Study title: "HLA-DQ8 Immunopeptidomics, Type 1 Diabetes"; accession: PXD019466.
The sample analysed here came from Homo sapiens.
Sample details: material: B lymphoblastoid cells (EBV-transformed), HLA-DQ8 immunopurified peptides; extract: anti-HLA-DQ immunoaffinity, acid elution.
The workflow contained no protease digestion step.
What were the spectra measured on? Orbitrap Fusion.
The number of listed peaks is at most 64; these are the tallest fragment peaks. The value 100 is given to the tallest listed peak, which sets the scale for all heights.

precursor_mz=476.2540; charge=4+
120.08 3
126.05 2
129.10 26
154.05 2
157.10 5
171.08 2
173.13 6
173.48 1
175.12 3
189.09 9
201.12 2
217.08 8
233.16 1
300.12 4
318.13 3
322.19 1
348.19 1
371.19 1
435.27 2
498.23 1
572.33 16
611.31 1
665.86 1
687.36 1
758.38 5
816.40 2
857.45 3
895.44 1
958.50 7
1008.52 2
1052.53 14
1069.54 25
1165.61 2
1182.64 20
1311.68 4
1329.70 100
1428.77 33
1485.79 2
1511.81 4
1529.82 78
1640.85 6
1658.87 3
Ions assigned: 175.12 [y1], 322.19 [y2], 435.27 [y3], 572.33 [y4], 687.36 [y5], 816.40 [y6], 1182.64 [y9], 1329.70 [y10], 1428.77 [y11], 1529.82 [y12], 1658.87 [y13], 157.10 [b2], 1052.53 [y8-NH3], 1165.61 [y9-NH3], 1311.68 [y10-H2O], 1511.81 [y12-H2O], 1640.85 [y13-H2O], 129.10 [a2], 173.13 [internal-TV-CO], 189.09 [internal-SE-CO], 201.12 [internal-TV], 217.08 [internal-SE], 300.12 [internal-SET-H2O], 318.13 [internal-SET], 348.19 [internal-TVF], 498.23 [internal-PRED], 120.08 [imm(F)]
Likeliest peptide: GVSETVFLPREDHLFR, high, 99%
Theoretical neutral mass: 1900.9795 Da
Intensity explained: 86%
Bonds covered: 12 of 15
Taxon: Homo sapiens
Precursor neutral mass: 1900.987 Da